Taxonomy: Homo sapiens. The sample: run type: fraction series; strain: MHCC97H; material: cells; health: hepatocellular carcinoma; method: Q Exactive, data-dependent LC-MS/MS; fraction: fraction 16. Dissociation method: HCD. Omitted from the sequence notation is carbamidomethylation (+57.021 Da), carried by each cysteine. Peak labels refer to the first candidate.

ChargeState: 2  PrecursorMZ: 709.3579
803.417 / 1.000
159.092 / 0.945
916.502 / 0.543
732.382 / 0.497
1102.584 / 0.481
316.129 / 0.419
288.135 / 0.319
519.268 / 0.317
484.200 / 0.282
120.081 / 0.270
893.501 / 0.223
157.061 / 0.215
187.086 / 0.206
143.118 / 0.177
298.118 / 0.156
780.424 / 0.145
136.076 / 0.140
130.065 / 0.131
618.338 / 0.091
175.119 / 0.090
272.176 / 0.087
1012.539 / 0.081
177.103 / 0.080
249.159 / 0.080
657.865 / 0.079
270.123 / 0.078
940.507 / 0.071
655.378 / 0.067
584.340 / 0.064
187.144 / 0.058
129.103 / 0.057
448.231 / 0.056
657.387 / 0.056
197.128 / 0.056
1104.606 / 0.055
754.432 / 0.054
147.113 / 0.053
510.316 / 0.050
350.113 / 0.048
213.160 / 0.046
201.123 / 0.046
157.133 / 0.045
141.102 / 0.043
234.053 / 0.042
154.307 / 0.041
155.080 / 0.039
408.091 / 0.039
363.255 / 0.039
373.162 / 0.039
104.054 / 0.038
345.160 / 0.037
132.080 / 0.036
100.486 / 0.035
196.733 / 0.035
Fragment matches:
ion	m/z
y(1)	175.119
y(3)	448.231
y(4)	519.268
y(5)	618.338
y(6)	732.382
y(7)	803.417
y(8)	916.502
y(9)	1102.584
b(2)	316.129
b(2)-H2O	298.118
b(3)-H2O	484.200
a(2)	288.135
internal ACL	345.160
imm W	159.092
Shortlist:
1. EWWLANVACLR [99%]
Mods: only the fixed ones
Elemental formula: C65H96N18O16S
Monoisotopic mass: 1416.6972 Da
Mass error: +2.8 ppm
Share of listed intensity explained: 62%
From protein: Acyl-coenzyme A synthetase ACSM3, mitochondrial (ACSM3, Q53FZ2)
Residues: 132-142
Organism: Homo sapiens